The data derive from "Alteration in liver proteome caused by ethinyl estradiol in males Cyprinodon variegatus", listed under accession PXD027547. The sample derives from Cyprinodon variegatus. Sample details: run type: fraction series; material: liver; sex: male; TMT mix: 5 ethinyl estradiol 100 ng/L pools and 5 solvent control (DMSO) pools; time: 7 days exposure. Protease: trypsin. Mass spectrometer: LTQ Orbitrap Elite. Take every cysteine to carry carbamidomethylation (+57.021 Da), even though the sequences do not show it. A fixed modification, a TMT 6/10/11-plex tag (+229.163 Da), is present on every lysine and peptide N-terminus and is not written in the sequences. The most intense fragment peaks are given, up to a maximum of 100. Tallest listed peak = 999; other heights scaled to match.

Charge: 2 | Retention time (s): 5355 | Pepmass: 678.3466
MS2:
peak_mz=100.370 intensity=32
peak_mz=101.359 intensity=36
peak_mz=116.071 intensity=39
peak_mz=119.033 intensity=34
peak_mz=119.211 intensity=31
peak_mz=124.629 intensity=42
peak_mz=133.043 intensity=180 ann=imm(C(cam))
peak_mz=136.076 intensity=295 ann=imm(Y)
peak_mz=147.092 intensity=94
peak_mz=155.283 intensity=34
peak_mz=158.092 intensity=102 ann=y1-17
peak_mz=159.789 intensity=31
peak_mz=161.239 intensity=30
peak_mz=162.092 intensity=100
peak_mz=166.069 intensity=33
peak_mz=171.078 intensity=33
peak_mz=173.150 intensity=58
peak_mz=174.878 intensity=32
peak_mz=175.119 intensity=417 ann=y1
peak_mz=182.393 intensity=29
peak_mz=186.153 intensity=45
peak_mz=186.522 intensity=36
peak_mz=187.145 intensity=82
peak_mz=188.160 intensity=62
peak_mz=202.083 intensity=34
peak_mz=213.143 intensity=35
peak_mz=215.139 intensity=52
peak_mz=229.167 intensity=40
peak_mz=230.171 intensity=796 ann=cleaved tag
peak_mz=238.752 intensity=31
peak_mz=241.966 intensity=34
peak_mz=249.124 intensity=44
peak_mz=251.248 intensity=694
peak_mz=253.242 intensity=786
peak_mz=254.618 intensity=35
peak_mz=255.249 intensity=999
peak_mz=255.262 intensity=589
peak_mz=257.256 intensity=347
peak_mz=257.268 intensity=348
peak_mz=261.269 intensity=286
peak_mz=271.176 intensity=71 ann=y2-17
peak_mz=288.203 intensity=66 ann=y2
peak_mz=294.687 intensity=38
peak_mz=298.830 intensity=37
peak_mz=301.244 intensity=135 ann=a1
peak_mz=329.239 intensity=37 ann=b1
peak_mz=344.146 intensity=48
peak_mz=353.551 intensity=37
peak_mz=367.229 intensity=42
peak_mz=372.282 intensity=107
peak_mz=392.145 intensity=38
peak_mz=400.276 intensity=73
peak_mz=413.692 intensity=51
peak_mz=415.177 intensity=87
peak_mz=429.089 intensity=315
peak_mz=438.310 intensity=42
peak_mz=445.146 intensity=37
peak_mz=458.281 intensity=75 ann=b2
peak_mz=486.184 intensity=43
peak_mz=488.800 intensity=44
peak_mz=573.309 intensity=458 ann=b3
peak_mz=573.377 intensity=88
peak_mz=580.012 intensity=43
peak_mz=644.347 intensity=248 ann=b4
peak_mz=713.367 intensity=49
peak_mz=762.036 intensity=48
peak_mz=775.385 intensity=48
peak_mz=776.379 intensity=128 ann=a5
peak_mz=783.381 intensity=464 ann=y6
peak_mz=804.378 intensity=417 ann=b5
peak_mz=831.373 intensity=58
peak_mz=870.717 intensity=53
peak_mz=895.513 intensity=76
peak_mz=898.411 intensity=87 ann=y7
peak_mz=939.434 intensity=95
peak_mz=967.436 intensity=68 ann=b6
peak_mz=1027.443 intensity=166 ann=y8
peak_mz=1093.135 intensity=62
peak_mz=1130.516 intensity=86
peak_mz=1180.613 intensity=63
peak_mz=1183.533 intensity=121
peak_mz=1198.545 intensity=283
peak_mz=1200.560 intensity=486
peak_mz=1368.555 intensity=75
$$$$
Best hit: VEDACYTLR, probability 99%
Mods: only the fixed ones
Molecular formula: C55[13C]4H95N14[15N]O19S
Precursor error: +2.4 ppm
Share of listed intensity explained: 34%
Bond coverage: 8 of 8
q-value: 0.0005
Precursor neutral mass: 1354.679 Da